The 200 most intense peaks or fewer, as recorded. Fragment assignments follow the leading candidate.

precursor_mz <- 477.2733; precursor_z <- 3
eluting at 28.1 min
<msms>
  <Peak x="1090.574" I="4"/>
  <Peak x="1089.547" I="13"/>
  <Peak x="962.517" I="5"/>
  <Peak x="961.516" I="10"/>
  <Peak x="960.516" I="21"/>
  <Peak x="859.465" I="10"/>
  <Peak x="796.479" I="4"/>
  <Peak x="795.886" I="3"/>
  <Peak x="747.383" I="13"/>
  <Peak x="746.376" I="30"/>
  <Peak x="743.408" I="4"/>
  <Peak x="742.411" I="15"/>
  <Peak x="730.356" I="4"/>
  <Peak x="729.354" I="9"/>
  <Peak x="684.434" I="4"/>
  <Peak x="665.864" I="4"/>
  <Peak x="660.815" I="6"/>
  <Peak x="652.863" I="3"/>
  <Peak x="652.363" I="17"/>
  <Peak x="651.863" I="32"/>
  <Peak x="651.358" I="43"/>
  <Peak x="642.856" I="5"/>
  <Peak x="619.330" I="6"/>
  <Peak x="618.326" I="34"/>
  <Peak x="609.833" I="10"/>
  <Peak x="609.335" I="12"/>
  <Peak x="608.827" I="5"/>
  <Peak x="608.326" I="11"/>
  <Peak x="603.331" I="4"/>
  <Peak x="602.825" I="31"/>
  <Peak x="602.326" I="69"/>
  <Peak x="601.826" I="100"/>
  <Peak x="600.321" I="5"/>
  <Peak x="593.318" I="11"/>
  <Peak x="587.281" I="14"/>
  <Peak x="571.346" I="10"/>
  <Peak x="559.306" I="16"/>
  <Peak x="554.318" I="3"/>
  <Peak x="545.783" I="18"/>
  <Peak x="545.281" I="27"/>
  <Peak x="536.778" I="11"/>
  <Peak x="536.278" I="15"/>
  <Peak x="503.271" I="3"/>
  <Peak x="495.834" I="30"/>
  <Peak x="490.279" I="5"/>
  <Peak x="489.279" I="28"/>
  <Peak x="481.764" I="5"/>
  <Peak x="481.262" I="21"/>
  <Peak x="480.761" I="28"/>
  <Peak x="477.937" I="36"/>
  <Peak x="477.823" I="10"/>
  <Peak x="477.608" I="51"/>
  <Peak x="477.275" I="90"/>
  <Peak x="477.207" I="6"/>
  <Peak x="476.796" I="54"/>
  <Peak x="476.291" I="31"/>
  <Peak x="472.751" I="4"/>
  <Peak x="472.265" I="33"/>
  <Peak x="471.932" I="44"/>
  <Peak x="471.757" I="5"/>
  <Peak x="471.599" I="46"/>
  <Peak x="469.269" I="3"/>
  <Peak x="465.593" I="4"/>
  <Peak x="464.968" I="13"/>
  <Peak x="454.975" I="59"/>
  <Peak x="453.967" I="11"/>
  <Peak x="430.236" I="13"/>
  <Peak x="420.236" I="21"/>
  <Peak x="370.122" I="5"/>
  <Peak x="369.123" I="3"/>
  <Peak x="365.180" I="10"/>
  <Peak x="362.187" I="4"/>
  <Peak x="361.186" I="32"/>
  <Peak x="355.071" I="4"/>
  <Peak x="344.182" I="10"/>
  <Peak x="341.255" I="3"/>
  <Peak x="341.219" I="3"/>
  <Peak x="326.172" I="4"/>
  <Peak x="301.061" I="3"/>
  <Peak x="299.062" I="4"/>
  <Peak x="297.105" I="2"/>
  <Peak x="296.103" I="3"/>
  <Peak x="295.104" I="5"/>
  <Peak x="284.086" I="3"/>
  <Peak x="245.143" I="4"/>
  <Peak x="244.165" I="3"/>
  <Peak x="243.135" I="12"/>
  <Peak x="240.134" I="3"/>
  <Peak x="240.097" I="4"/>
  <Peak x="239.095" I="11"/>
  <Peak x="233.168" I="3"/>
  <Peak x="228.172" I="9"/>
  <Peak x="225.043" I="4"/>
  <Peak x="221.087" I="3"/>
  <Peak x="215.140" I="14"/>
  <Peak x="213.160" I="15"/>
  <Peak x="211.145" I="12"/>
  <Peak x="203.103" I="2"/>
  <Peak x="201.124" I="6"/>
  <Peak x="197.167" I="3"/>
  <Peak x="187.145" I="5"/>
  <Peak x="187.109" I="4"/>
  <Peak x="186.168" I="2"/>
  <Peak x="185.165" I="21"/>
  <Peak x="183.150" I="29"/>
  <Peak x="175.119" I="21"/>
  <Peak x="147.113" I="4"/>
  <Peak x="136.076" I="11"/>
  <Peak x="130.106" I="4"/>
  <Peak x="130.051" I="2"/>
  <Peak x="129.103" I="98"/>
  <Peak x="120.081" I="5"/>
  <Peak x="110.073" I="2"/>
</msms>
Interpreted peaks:
  175.119 y1
  361.186 y3
  489.279 y4
  245.143 y4 2+
  618.326 y5
  746.376 y6
  859.465 y7
  430.236 y7 2+
  960.516 y8
  480.761 y8 2+
  1089.547 y9
  545.281 y9 2+
  601.826 y10 2+
  651.358 y11 2+
  228.172 b2
  341.255 b3
  571.346 b5
  684.434 b6
  729.354 y6-NH3
  365.180 y6-NH3 2+
  471.757 y8-H2O 2+
  536.278 y9-H2O 2+
  211.145 b2-NH3
  554.318 b5-NH3
  471.599 precursor-NH3 3+
  477.275 precursor 3+
  185.165 int VL-CO
  187.145 int TL-CO
  213.160 int VL
  215.140 int TL
  243.135 int LE
  326.172 int LET-H2O
  344.182 int LET
  186.168 int VL-CO iso1
  362.187 y3 iso1
  471.932 precursor-NH3 3+ iso1
  472.265 precursor-NH3 3+ iso2
  477.608 precursor 3+ iso1
  477.937 precursor 3+ iso2
  481.262 y8 2+ iso1
  481.764 y8 2+ iso2
  490.279 y4 iso1
  536.778 y9-H2O 2+ iso1
  545.783 y9 2+ iso1
  602.326 y10 2+ iso1
  602.825 y10 2+ iso2
  603.331 y10 2+ iso3
  619.330 y5 iso1
  651.863 y11 2+ iso1
  652.363 y11 2+ iso2
  652.863 y11 2+ iso3
  730.356 y6-NH3 iso1
  747.383 y6 iso1
  961.516 y8 iso1
  962.517 y8 iso2
Candidate: KVLETLQEKGER [firm, 99%]
Mods: none; Elemental formula: C61H108N18O21; Calculated mass: 1428.7936 Da; Precursor error: +3.1 ppm; Protein: Glutamate--cysteine ligase catalytic subunit (GCLC, P48506); Location: 73-84; Species: Homo sapiens; Measured neutral mass: 1428.798 Da; Order taken from the database: G10-E11

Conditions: The sample is from Homo sapiens. Fragment ions were generated by HCD.